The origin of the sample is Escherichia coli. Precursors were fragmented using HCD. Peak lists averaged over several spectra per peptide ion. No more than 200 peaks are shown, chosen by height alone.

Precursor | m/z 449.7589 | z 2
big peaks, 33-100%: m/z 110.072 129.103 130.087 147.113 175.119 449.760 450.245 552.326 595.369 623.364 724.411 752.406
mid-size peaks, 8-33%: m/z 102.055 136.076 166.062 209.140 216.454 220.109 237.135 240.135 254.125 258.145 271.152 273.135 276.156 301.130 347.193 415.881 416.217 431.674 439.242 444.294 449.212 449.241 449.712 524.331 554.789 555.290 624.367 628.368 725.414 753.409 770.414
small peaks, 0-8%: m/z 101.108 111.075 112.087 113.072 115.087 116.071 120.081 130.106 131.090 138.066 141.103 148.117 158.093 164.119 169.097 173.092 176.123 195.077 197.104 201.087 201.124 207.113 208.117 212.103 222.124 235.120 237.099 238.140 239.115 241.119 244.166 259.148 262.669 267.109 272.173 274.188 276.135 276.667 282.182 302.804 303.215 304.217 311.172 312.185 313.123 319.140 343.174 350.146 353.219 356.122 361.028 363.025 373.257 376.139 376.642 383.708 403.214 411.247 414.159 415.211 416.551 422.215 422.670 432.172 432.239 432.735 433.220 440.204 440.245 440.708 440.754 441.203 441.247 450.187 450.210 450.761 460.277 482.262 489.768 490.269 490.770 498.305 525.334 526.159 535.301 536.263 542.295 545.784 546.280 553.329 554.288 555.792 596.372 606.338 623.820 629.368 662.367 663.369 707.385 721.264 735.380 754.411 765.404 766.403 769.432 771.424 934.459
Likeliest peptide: NRPALAEK 0.99
Matched intensity: 56%
Bond coverage: 5 of 7
Protein: Aconitate hydratase B (acnB, P36683)
Location: 158-165
Species: Escherichia coli
Order not fixed by the main ion series: N1-R2, P3-A4
Ions assigned: 101.11 [imm(K)], 102.06 [imm(E)], 112.09 [imm(R-NH3)], 129.10 [y1-H2O], 130.09 [y1-NH3], 130.11 [y1-H2O M+1], 131.09 [y1-NH3 M+1], 141.10 [int(PA-CO)], 147.11 [y1], 148.12 [y1 M+1], 169.10 [int(PA)], 173.09 [int(AE-CO)], 201.09 [int(AE)], 254.13 [b2-NH3], 258.15 [y2-H2O], 259.15 [y2-H2O M+1], 271.15 [b2], 276.16 [y2], 276.67 [b5^2], 282.18 [int(PAL)], 312.19 [b6^2], 347.19 [y3], 353.22 [int(PALA)], 411.25 [a4], 422.22 [b4-NH3], 439.24 [b4], 440.25 [b4 M+1], 440.75 [parent-H2O^2], 441.25 [parent-NH3^2], 449.76 [parent^2], 460.28 [y4], 482.26 [int(PALAE)], 524.33 [a5], 525.33 [a5 M+1], 535.30 [b5-NH3], 552.33 [b5], 553.33 [b5 M+1], 595.37 [a6], 596.37 [a6 M+1], 606.34 [b6-NH3], 623.36 [b6], 624.37 [b6 M+1], 628.37 [y6], 629.37 [y6 M+1], 724.41 [a7], 725.41 [a7 M+1], 735.38 [b7-NH3], 752.41 [b7], 753.41 [b7 M+1], 754.41 [b7 M+2]